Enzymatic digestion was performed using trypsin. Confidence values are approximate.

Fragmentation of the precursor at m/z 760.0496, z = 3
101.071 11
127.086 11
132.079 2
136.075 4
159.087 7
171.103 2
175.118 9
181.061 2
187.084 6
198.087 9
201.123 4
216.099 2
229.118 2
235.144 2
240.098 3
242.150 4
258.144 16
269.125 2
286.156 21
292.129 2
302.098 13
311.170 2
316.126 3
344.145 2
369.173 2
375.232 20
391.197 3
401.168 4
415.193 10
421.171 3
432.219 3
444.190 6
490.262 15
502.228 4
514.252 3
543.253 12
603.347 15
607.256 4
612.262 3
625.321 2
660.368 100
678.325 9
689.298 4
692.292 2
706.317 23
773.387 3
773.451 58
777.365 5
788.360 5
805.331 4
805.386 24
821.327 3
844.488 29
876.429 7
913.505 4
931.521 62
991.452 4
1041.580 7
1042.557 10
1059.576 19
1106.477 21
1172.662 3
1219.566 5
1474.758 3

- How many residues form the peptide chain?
  Residues: 20.

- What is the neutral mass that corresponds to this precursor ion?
  2277.127 Da = 3 × (m/z − 1.00728).

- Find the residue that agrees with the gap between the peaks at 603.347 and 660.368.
  Between the peaks lies a gap of 57.021, matching glycine (G), for which the residue mass is 57.021.

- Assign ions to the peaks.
  immonium Q	101.071
immonium Y	136.075
y1	175.118
int QS-H2O	198.087
int SL	201.123
int QS	216.099
int DL	229.118
int LQ	242.150
b2	286.156
int QY	292.129
int ADD	302.098
int DDL	344.145
y3	375.232
int QYV	391.197
int VADD	401.168
b3	415.193
int EQY	421.171
int WEQ	444.190
y4	490.262
b4	543.253
y5	603.347
y6	660.368
a5	678.325
b5-NH3	689.298
b5	706.317
y7	773.451
b6-NH3	788.360
b6	805.386
y8	844.488
b7	876.429
y9-H2O	913.505
y9	931.521
b8	991.452
y10-H2O	1041.580
y10-NH3	1042.557
y10	1059.576
b9	1106.477
y11	1172.662
b10	1219.566

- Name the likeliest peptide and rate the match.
  VWEQYVADDLQSALGLDSLR
ID confidence: 99%
Also possible: -

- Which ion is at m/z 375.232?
  m/z 375.232 = y3; the last 3 residues (SLR), charge 1+.

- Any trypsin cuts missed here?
  Missed sites: 0.

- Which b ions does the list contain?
  b2, b3, b4, b5, b6, b7, b8, b9 and b10.

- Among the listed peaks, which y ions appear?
  y1, y3, y4, y5, y6, y7, y8, y9, y10 and y11.